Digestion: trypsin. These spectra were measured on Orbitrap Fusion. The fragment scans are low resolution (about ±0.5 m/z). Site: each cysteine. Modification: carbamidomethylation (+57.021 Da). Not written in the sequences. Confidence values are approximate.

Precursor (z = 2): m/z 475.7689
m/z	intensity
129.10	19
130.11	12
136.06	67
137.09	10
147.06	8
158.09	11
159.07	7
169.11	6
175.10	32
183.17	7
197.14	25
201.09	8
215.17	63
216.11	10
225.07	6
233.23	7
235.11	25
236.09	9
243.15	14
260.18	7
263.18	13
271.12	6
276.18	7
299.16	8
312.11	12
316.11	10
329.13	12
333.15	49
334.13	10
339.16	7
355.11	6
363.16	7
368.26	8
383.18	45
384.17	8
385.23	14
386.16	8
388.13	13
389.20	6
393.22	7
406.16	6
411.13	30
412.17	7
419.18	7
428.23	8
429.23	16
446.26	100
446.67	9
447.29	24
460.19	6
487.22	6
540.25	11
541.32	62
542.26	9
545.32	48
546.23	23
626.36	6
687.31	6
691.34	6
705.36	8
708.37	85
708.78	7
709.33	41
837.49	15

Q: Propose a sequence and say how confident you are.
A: EIYVLGTR
P(correct): 99%

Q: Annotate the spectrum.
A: 175.10 -> y1, 276.18 -> y2, 333.15 -> y3, 446.26 -> y4, 545.32 -> y5, 708.37 -> y6, 243.15 -> b2, 406.16 -> b3, 158.09 -> y1-NH3, 316.11 -> y3-NH3, 428.23 -> y4-H2O, 429.23 -> y4-NH3, 691.34 -> y6-NH3, 225.07 -> b2-H2O, 388.13 -> b3-H2O, 487.22 -> b4-H2O, 215.17 -> a2, 136.06 -> imm. Y, 546.23 -> y5 iso1

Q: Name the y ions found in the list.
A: y1, y2, y3, y4, y5 and y6.